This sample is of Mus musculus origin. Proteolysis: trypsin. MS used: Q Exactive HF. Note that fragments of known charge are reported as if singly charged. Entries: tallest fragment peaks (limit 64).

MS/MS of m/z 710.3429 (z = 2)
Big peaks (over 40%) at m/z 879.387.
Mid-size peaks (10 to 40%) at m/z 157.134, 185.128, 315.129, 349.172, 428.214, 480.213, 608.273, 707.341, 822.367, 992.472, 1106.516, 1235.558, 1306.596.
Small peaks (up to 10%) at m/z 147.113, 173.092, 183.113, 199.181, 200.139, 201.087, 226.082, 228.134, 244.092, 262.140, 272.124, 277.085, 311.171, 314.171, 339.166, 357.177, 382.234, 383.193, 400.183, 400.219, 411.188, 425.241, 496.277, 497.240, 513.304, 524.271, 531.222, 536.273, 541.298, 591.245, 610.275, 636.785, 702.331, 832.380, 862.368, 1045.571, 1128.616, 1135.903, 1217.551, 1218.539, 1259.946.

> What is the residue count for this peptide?
Number of residues: 13.

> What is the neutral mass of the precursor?
Neutral mass = 2 × (m/z − 1.00728) = 1418.671 Da.

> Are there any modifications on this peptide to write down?
The answer is no.

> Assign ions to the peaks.
147.113: y1, 157.134: a2, 173.092: int AE-CO, 185.128: b2, 200.139: int NL-CO, 201.087: int AE, 226.082: int EN-H2O, 228.134: int NL, 244.092: int EN, 262.140: y2, 272.124: int GDV, 314.171: b3, 315.129: int AEN, 339.166: int ENL-H2O, 349.172: y3, 357.177: int ENL, 400.183: int NLGD, 400.219: a4, 411.188: b4-NH3, 428.214: b4, 480.213: y4, 513.304: a5, 524.271: b5-NH3, 541.298: b5, 591.245: y5-NH3, 608.273: y5, 707.341: y6, 822.367: y7, 862.368: y8-NH3, 879.387: y8, 992.472: y9, 1106.516: y10, 1217.551: y11-H2O, 1218.539: y11-NH3, 1235.558: y11, 1306.596: y12

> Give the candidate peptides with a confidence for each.
IAENLGDVQMSDK
Chance of being right: 99%

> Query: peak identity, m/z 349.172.
Peak at m/z 349.172, assigned y3: the last 3 residues (SDK), charge 1+.

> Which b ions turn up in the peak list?
b2, b3, b4 and b5.

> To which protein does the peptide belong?
Mitochondrial disaggregase (Clpb, Q60649), residues 491 to 503.